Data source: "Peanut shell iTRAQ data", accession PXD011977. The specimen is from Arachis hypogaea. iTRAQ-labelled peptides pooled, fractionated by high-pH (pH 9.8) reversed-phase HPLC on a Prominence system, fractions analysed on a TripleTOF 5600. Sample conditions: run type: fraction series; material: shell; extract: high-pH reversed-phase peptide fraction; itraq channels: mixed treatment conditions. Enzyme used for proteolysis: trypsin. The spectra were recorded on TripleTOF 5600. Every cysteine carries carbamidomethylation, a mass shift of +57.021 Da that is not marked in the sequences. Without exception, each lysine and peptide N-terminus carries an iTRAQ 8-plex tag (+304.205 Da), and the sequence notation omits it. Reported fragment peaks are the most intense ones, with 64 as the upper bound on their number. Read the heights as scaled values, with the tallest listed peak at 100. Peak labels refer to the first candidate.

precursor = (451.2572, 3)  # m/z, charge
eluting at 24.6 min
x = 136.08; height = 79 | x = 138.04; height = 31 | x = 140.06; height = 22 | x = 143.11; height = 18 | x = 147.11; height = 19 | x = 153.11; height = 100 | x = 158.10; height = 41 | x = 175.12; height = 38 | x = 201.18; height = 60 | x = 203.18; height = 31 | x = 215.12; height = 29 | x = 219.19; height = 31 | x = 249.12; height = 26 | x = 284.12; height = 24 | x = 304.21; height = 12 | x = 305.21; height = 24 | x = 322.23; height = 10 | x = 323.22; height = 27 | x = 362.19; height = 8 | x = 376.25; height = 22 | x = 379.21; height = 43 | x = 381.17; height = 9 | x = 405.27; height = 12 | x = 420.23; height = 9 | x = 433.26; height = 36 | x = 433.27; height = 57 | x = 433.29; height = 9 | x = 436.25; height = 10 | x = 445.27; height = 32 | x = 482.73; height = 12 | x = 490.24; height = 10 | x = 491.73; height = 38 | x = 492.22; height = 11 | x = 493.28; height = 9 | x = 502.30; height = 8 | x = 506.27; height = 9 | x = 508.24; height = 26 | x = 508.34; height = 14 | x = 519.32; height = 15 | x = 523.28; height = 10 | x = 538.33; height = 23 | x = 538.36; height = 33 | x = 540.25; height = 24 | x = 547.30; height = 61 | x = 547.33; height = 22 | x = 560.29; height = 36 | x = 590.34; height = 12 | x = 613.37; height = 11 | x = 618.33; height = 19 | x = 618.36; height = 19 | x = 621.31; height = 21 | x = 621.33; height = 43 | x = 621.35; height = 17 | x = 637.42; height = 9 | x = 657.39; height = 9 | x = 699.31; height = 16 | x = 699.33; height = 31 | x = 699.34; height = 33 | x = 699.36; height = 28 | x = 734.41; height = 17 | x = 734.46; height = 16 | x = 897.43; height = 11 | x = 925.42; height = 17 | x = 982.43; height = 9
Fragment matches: {"158.10": "y1-NH3", "175.12": "y1", "305.21": "cleaved tag", "379.21": "y3", "405.27": "a1", "433.27": "b1", "490.24": "y4-H2O", "519.32": "a2", "547.30": "b2", "618.36": "b3", "621.33": "y5", "734.41": "y6"}
Matches:
1. QNALLEFGR | high
Mods: only the fixed ones
Calculated mass: 1350.7563 Da
Share of listed intensity explained: 24%
Bond coverage: 6 of 8
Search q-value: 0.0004
Neutral mass: 1350.750 Da